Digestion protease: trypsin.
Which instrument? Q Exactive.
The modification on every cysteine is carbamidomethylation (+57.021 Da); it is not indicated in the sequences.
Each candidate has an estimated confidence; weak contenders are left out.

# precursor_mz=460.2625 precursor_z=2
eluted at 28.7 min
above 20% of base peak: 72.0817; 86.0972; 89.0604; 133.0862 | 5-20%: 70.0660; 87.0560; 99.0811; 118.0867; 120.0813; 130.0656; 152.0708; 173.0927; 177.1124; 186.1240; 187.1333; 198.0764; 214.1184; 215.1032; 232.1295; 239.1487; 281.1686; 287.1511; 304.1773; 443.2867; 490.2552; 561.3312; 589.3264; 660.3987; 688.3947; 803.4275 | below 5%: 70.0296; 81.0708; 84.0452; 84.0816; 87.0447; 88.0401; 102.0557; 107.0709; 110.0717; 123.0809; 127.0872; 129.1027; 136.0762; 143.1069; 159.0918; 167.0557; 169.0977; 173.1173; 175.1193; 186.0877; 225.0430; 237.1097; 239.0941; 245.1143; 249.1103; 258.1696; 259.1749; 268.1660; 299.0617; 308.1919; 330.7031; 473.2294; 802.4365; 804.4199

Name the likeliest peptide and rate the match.
FRWVVNV (prob. 95%)

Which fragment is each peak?
118.0867: y1+, 232.1295: y2+, 304.1773: b2+, 490.2552: b3+, 589.3264: b4+, 688.3947: b5+, 802.4365: b6+, 214.1184: y2-H2O+, 215.1032: y2-NH3+, 287.1511: b2-NH3+, 473.2294: b3-NH3+, 561.3312: a4+, 660.3987: a5+, 72.0817: immonium V, 87.0560: immonium N, 120.0813: immonium F, 159.0918: immonium W

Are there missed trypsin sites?
1, namely after R2.